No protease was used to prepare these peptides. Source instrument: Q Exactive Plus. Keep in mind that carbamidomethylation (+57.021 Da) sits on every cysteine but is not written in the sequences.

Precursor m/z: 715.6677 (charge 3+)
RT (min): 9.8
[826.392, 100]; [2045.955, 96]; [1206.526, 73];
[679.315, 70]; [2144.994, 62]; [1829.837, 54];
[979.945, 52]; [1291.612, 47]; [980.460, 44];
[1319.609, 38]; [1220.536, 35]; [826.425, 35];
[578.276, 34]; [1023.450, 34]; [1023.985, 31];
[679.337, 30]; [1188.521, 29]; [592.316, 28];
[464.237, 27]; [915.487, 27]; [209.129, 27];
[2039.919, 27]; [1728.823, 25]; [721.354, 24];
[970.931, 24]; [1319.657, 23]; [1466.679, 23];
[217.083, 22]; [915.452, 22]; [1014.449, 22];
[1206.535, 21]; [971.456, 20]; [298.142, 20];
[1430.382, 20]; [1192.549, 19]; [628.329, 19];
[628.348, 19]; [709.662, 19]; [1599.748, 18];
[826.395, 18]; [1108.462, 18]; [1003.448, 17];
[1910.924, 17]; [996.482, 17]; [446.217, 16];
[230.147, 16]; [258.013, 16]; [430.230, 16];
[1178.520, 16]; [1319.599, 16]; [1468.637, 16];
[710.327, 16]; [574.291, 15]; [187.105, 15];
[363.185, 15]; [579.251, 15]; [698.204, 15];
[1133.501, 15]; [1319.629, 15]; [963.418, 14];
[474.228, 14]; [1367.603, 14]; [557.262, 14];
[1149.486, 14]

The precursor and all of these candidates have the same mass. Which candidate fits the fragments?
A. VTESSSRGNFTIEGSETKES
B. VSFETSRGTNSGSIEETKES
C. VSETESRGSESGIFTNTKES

Answer: C
The b and y ion matches total 7 for A, 8 for B and 19 for C.

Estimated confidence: confident
Peaks accounted for: b2 = 187.105 | y2-H2O = 217.083 | internal TK = 230.147 | b3-H2O = 298.142 | y3 = 363.185 | y4-H2O = 446.217 | y4 = 464.237 | internal TESR = 474.228 | y5 = 578.276 | y6 = 679.315 | precursor-H2O+++ = 709.662 | y7 = 826.395 | y18-H2O++ = 970.931 | y18-NH3++ = 971.456 | y18++ = 979.945 | y9 = 996.482 | y19-H2O++ = 1014.449 | y19++ = 1023.450 | b11 = 1149.486 | a12 = 1178.520 | b12-H2O = 1188.521 | b12 = 1206.526 | a13 = 1291.612 | b13 = 1319.609 | b14 = 1466.679 | y15 = 1599.748 | y16 = 1728.823 | y17 = 1829.837 | b18 = 1910.924 | b19 = 2039.919 | y19 = 2045.955 | precursor = 2144.994